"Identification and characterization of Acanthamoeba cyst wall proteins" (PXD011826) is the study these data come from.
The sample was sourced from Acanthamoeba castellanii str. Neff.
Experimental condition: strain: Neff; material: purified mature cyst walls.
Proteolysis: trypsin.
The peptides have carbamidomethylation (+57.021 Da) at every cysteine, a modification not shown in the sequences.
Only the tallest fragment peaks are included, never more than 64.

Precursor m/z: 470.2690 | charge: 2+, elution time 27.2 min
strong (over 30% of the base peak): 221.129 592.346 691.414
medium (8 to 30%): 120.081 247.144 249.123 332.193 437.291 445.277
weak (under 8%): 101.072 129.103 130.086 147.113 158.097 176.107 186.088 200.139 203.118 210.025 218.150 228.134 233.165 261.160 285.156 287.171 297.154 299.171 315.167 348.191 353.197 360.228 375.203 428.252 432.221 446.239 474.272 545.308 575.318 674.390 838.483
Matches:
* TFVFINAK	0.99
Modifications: none | Molecular formula: C46H70N10O11 | Calculated mass: 938.5226 Da | Precursor mass error: +1.0 ppm | Intensity explained: 90% | Measured neutral mass: 938.523 Da | Stretches of unproven order: none
Labelled peaks:
- a2+, 221.129
- y6+, 691.414
- y5+, 592.346
- b2+, 249.123
- y3+, 332.193
- immonium F, 120.081
- y4+, 445.277
- internal-FV, 247.144
- y3-NH3+, 315.167
- internal-FIN, 375.203
- y2+, 218.150
- y7+, 838.483
- y1+, 147.113
- y1-H2O+, 129.103
- internal-FINA, 446.239
- internal-IN, 228.134
- internal-FI-CO, 233.165
- internal-VFI, 360.228
- internal-VFIN, 474.272
- internal-INA, 299.171
- y4-NH3+, 428.252
- internal-FI, 261.160
- y6-NH3+, 674.390
- b3+, 348.191
- internal-NA, 186.088
- y2-H2O+, 200.139
- y1-NH3+, 130.086
- y5-NH3+, 575.318